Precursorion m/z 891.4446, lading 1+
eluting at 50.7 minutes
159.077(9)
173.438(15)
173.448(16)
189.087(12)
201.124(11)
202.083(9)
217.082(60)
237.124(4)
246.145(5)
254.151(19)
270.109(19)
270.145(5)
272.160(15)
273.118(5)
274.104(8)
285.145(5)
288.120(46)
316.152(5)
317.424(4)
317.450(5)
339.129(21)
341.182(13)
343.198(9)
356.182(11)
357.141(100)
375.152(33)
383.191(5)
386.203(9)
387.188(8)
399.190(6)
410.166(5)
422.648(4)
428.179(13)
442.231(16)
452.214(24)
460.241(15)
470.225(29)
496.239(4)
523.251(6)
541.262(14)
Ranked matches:
1) SEASIASNL	very high
Calculated mass: 890.4345 Da; Backbone bonds with an ion: 4 of 8; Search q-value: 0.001; Source protein: Nonsense-mediated mRNA decay factor SMG5 (SMG5, Q9UPR3); Residues: 559-567; Organism: Homo sapiens; Measured neutral mass: 890.437 Da
Ion assignments:
159.077(9) int. AS
173.438(15) unknown
173.448(16) unknown
189.087(12) a2
201.124(11) int. SI
202.083(9) int. SN
217.082(60) b2
237.124(4) unknown
246.145(5) y2
254.151(19) int. ASI-H2O
270.109(19) unknown
270.145(5) unknown
272.160(15) int. ASI
273.118(5) int. ASN
274.104(8) unknown
285.145(5) unknown
288.120(46) b3
316.152(5) unknown
317.424(4) unknown
317.450(5) unknown
339.129(21) unknown
341.182(13) unknown
343.198(9) int. ASIA
356.182(11) unknown
357.141(100) b4-H2O
375.152(33) b4
383.191(5) unknown
386.203(9) y4-H2O
387.188(8) y4-NH3
399.190(6) unknown
410.166(5) unknown
422.648(4) unknown
428.179(13) unknown
442.231(16) unknown
452.214(24) unknown
460.241(15) unknown
470.225(29) b5-H2O
496.239(4) unknown
523.251(6) unknown
541.262(14) b6-H2O

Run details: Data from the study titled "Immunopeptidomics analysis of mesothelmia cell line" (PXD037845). Material from Homo sapiens was analysed. These peptides were analyzed without prior protease digestion. Acquired on Orbitrap Fusion.